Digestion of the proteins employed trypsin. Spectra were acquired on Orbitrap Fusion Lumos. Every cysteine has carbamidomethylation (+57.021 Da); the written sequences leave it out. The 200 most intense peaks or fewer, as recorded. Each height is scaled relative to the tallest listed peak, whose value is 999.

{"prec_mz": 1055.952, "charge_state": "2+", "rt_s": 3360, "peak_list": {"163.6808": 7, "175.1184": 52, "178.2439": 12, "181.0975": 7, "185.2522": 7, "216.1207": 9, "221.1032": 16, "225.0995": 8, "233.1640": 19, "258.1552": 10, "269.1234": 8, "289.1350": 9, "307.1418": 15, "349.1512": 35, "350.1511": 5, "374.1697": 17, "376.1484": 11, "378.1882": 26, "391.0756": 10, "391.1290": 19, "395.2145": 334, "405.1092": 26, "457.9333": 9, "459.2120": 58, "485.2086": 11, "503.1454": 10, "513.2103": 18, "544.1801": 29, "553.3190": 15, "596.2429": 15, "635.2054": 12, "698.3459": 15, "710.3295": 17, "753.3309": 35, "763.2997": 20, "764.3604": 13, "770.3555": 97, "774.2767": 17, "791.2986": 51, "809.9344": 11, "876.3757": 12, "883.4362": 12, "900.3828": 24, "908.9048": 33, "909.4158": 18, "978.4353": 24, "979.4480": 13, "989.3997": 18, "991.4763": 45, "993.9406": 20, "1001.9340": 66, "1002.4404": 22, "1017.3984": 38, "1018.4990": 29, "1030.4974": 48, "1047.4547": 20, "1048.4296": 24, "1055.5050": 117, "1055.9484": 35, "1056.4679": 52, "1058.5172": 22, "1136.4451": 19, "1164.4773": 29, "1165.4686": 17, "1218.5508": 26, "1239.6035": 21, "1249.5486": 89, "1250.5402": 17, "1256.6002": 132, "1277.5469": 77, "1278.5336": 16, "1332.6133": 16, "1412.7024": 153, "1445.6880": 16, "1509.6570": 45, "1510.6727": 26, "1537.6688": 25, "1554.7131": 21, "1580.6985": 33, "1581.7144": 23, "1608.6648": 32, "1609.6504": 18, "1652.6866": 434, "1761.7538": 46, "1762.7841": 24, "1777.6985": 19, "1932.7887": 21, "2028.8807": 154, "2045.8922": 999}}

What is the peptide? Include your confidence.
1) TECEDRPEFIPYDHM(+15.99)R (0.99)

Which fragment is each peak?
1652.6866 b13
395.2145 y3-CH4SO
1412.7024 y11-CH4SO
1256.6002 y10-CH4SO
770.3555 y6-CH4SO
1249.5486 a10
1277.5469 b10
459.2120 y3
175.1184 y1
791.2986 b6
1017.3984 b8
1055.9484 precursor^2
1164.4773 b9
405.1092 int(CED)
1537.6688 b12
1047.4547 precursor-NH3^2
763.2997 a6
391.1290 b3
989.3997 a8
513.2103 int(PYDH)
774.2767 b6-NH3
374.1697 int(PEF)
635.2054 b5
376.1484 int(PYD)
258.1552 y2-CH4SO

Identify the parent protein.
Cytochrome c oxidase subunit (g.5564, A0A1B6EWI5, Cuerna arida), residues 84 to 99.

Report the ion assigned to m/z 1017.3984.
What appears at m/z 1017.3984 is b8, namely the first 8 residues (TECEDRPE), charge 1+.

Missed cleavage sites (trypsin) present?
No site was missed.

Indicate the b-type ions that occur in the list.
b3, b5, b6, b8, b9, b10, b12 and b13.